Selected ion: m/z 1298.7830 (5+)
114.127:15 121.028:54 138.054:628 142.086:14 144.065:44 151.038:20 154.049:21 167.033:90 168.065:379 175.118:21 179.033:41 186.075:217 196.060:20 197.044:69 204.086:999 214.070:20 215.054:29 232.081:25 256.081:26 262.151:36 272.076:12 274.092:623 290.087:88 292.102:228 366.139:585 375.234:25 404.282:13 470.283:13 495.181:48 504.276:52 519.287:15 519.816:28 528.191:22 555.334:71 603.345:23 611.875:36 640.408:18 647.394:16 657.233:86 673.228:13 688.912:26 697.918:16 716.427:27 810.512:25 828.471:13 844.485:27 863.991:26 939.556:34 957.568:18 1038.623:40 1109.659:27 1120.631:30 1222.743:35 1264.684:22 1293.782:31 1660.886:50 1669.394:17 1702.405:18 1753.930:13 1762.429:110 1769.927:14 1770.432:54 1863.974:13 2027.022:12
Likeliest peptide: [+304.2071]-VVHAVEVALATFNAESNGSYLQLVEISR plus an N-glycan near 3169 Da; its composition is open
Chance of being right: 90%
Measured neutral mass: 6488.879 Da
Fragment matches: 175.118 -> y1 +R; 262.151 -> y2 +S; 375.234 -> y3 +I; 504.276 -> y4 +E; 603.345 -> y5 +V; 716.427 -> y6 +L; 844.485 -> y7 +Q; 957.568 -> y8 +L; 1120.631 -> y9 +Y; 1264.684 -> y11 +GS; 404.282 -> b1 +[+304.2071]-V; 640.408 -> b3 +VH; 810.512 -> b5 +AV; 939.556 -> b6 +E; 470.283 -> b6 2+; 1038.623 -> b7 +V; 519.816 -> b7 2+; 1109.659 -> b8 +A; 555.334 -> b8 2+; 1222.743 -> b9 +L; 611.875 -> b9 2+; 1293.782 -> b10 +A; 647.394 -> b10 2+; 697.918 -> b11 2+ +T; 828.471 -> b13 2+ +FN; 863.991 -> b14 2+ +A; 688.912 -> b11-H2O 2+; 138.054 -> HexNAc fragment; 144.065 -> HexNAc fragment; 168.065 -> HexNAc-2H2O; 186.075 -> HexNAc-H2O; 204.086 -> HexNAc; 274.092 -> NeuAc-H2O; 292.102 -> NeuAc; 366.139 -> HexHexNAc; 528.191 -> Hex2HexNAc; 657.233 -> HexHexNAcNeuAc; 1660.886 -> Y0 2+; 1762.429 -> Y1 2+; 1863.974 -> Y2 2+

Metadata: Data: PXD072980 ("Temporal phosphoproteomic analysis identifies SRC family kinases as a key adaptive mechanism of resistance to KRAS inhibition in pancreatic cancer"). Sampled organism(s): Homo sapiens. Conditions of this sample: strain: SW1990; material: pancreatic cancer cells. Proteins were subjected to digestion with trypsin. Acquisition details: instrument Orbitrap Exploris 480, fragmentation HCD.